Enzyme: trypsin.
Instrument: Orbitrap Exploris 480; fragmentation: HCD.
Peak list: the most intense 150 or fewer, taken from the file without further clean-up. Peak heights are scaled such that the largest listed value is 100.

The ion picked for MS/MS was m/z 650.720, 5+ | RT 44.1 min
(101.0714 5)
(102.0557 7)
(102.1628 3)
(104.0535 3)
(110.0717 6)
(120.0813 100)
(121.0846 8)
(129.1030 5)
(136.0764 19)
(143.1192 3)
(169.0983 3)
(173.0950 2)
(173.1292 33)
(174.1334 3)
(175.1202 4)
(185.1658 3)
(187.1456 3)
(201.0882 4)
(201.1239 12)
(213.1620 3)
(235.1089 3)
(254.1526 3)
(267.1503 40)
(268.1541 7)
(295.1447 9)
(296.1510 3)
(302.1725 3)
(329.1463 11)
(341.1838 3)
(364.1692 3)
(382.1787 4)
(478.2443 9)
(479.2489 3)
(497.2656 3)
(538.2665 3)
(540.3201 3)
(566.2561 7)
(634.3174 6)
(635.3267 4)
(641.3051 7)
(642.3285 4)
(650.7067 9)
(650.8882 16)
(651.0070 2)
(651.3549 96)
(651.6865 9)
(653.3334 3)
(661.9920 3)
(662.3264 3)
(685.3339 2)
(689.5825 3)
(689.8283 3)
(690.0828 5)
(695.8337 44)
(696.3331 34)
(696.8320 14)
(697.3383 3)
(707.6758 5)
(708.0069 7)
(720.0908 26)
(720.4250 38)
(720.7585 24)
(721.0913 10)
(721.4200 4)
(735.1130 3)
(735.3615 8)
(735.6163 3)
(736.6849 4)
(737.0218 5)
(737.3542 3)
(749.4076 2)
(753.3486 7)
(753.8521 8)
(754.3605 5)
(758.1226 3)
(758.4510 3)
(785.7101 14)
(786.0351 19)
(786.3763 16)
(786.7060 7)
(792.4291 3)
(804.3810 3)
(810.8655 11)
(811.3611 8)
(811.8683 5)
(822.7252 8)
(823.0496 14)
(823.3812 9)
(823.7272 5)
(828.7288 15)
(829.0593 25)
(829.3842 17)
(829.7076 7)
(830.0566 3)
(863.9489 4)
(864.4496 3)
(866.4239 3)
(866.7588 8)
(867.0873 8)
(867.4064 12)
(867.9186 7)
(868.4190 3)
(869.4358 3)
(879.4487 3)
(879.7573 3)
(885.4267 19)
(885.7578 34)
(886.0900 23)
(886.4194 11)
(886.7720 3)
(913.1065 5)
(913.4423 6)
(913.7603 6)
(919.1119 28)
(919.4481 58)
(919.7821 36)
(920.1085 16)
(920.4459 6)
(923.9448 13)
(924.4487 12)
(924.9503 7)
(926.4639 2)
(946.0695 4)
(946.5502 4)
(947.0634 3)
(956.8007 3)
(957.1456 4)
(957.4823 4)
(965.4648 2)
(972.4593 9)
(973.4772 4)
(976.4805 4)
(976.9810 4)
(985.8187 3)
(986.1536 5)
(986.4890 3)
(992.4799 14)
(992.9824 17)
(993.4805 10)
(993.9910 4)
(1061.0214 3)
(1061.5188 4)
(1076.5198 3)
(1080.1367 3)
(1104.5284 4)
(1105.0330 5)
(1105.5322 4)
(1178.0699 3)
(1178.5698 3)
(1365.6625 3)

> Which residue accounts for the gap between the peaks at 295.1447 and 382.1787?
The distance between the peaks is 87.0340, which fits the residue mass of serine (S), 87.0320.

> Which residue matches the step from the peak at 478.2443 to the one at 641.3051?
The two peaks differ by 163.0608; this matches tyrosine (Y), residue mass 163.0633.

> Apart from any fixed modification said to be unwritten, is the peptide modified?
Yes. Mods: oxidation on W25.

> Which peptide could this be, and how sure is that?
FFSLTGLEFSHHLIDDFRDPAYYTW(ox)R (probable)

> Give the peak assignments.
mz,ion
120.0813,immonium F
919.4481,y22^3 iso1
695.8337,y10^2
267.1503,a2
919.7821,y22^3 iso2
885.7578,y21^3 iso1
696.3331,y10^2 iso1
173.1292,int. SL-CO
919.1119,y22^3
829.0593,y19^3 iso1
886.0900,y21^3 iso2
136.0764,immonium Y
885.4267,y21^3
992.9824,y15^2 iso1
920.1085,y22^3 iso3
828.7288,y19^3
696.8320,y10^2 iso2
785.7101,y18^3
992.4799,y15^2
923.9448,y14^2
867.4064,y13^2
201.1239,int. SL
924.4487,y14^2 iso1
886.4194,y21^3 iso3
810.8655,y12^2
993.4805,y15^2 iso2
295.1447,b2
478.2443,y3
972.4593,y7
867.0873,y20^3 iso2
866.7588,y20^3 iso1
121.0846,immonium F iso1
753.8521,y11^2 iso1
811.3611,y12^2 iso1
753.3486,y11^2
102.0557,immonium E
268.1541,a2 iso1
641.3051,y4
708.0069,y16^3 iso1
924.9503,y14^2 iso2
110.0717,immonium H
707.6758,y16^3
1105.0330,y17^2 iso1
811.8683,y12^2 iso2
737.0218,y17^3 iso1
986.1536,y24^3 iso1
754.3605,y11^2 iso2
736.6849,y17^3
175.1202,y1
1061.5188,y16^2 iso1
993.9910,y15^2 iso3
382.1787,b3
863.9489,b15-H2O^2
1104.5284,y17^2
1105.5322,y17^2 iso2
235.1089,int. FS
1178.5698,y18^2 iso1
364.1692,b3-H2O
653.3334,b6
985.8187,y24^3
866.4239,y20^3
804.3810,y5
662.3264,y15^3 iso1
956.8007,y23^3
1061.0214,y16^2
302.1725,int. SLT
296.1510,b2 iso1
986.4890,y24^3 iso2
737.3542,y17^3 iso2
479.2489,y3 iso1
174.1334,int. SL-CO iso1
661.9920,y15^3
1178.0699,y18^2
864.4496,b15-H2O^2 iso1
169.0983,int. PA
697.3383,y10^2 iso3

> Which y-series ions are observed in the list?
y1, y3, y4, y5, y7, y10, y11, y12, y13, y14, y15, y16, y17, y18, y19, y20, y21, y22, y23 and y24.